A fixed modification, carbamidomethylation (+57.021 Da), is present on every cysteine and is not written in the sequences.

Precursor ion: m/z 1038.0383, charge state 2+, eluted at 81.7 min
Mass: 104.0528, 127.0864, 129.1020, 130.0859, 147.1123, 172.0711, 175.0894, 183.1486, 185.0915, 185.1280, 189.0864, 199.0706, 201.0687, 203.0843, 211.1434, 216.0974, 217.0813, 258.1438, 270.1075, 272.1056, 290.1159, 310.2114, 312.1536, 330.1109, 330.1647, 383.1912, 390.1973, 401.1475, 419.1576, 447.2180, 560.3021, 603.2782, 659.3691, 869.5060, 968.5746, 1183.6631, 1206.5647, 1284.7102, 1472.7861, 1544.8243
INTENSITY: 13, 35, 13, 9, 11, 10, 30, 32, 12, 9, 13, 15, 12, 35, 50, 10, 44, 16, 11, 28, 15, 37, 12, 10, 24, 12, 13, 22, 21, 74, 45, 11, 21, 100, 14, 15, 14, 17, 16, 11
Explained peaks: 147.1123 is y1, 390.1973 is y3, 447.2180 is y4, 560.3021 is y5, 659.3691 is y6, 869.5060 is y8, 968.5746 is y9, 1183.6631 is y11, 1284.7102 is y12, 1472.7861 is y14, 203.0843 is b2, 290.1159 is b3, 419.1576 is b4, 603.2782 is b6, 1206.5647 is b12, 129.1020 is y1-H2O, 130.0859 is y1-NH3, 258.1438 is y2-H2O, 272.1056 is b3-H2O, 401.1475 is b4-H2O, 175.0894 is a2, 172.0711 is int(GN), 183.1486 is int(PL-CO), 185.1280 is int(IA), 189.0864 is int(ST), 199.0706 is int(SE-H2O), 211.1434 is int(PL), 216.0974 is int(TN), 217.0813 is int(SE), 310.2114 is int(VPL), 312.1536 is int(SEI-H2O), 330.1647 is int(SEI), 104.0528 is immonium M
Assignment: AMSEIASTTTNVPLVIGNEK (confidence 99%)
Modifications: none | Formula: C88H151N23O32S | Error: +0.2 ppm | Bonds covered: 13 of 19 | Neutral mass: 2074.062 Da

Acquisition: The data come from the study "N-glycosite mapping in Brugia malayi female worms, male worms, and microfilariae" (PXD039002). Source organism: Brugia malayi. Sample conditions: material: microfilariae; time: microfilariae; treatment: PNGase F deglycosylation in 18O water; extract: total tryptic peptides (no enrichment). Enzymatic digestion was performed using trypsin. Instrument: Q Exactive, HCD.